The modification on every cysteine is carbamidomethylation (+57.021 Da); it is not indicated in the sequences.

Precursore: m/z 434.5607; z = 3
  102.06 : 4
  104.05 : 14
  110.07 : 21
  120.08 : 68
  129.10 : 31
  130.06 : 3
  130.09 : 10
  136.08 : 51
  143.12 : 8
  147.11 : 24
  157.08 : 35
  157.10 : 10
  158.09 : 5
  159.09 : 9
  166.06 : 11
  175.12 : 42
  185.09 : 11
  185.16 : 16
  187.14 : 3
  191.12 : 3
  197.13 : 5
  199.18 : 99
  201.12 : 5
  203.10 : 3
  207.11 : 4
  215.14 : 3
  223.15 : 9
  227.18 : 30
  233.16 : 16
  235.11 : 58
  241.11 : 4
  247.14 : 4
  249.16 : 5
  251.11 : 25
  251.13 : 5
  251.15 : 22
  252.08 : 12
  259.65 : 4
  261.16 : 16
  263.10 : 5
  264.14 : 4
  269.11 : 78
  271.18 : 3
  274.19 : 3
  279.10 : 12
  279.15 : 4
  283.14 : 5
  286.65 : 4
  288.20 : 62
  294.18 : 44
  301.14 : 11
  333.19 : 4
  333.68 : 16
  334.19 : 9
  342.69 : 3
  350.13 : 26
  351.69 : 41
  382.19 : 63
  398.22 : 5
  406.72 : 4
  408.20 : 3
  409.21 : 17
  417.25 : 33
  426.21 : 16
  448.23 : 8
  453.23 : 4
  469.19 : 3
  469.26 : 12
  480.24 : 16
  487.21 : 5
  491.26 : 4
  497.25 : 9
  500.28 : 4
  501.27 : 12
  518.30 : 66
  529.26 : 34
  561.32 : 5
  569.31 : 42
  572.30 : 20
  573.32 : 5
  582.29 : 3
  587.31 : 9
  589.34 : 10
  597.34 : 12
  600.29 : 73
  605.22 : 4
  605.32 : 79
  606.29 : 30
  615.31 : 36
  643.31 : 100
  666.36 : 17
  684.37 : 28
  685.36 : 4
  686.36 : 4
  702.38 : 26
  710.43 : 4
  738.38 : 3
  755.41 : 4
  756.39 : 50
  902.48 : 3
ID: MHLFAPSTELR (0.99)
Formula: C58H92N16O16S
Calculated monoisotopic mass: 1300.6598 Da
Error: +0.4 ppm
Matched intensity: 48%
Bonds covered: 9 of 10
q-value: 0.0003
Fragment annotation: 102.06 [immonium E] | 104.05 [immonium M] | 110.07 [immonium H] | 120.08 [immonium F] | 157.10 [PS-CO internal] | 158.09 [y1-NH3] | 175.12 [y1] | 185.09 [PS internal] | 233.16 [LF-CO internal] | 241.11 [a2] | 259.65 [y4++] | 261.16 [LF internal] | 269.11 [b2] | 271.18 [y2-NH3] | 288.20 [y2] | 342.69 [y6-H2O++] | 351.69 [y6++] | 382.19 [b3] | 398.22 [HLF internal] | 417.25 [y3] | 469.26 [HLFA internal] | 500.28 [y4-H2O] | 501.27 [y4-NH3] | 518.30 [y4] | 529.26 [b4] | 572.30 [a5] | 582.29 [b5-H2O] | 587.31 [y5-H2O] | 600.29 [b5] | 605.32 [y5] | 684.37 [y6-H2O] | 702.38 [y6] | 755.41 [y7-H2O] | 756.39 [y7-NH3] | 902.48 [y8-H2O]

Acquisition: Protease for the digest: trypsin.